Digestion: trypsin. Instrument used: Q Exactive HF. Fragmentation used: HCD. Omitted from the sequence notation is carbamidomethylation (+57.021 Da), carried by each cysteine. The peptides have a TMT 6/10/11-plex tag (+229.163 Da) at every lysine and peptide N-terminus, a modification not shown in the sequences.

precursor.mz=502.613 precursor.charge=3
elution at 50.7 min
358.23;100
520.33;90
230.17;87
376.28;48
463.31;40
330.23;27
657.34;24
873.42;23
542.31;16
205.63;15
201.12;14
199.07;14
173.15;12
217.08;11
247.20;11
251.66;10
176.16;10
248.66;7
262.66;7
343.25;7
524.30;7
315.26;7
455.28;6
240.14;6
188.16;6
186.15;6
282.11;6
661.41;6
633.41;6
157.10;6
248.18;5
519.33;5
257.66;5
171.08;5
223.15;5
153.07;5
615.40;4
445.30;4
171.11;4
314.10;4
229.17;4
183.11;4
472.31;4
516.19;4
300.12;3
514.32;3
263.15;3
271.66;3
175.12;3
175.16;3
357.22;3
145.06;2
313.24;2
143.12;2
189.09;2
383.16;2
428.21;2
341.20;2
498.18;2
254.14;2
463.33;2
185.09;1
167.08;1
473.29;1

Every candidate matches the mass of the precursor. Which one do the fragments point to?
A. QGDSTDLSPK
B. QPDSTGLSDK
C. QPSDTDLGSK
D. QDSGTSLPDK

Option C, QPSDTDLGSK. A count of matched b and y ions gives 2 for A, 4 for B, 9 for C and 2 for D.

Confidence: 0.99
Peak assignments: LG-CO internal (143.12), GS internal (145.06), PS-CO internal (157.10), PS-H2O internal (167.08), LG internal (171.11), PS internal (185.09), DT-CO internal (189.09), DT-H2O internal (199.07), DT internal (217.08), y2-H2O++ (223.15), whole tag (230.17), y3-H2O++ (251.66), PSD-H2O internal (282.11), PSD internal (300.12), a1+ (330.23), b1+ (358.23), y1+ (376.28), y2-H2O+ (445.30), b2+ (455.28), y2+ (463.31), a3+ (514.32), PSDTD internal (516.19), y3+ (520.33), b3-H2O+ (524.30), b3+ (542.31), y4-H2O+ (615.40), y4+ (633.41), b4+ (657.34), b6+ (873.42)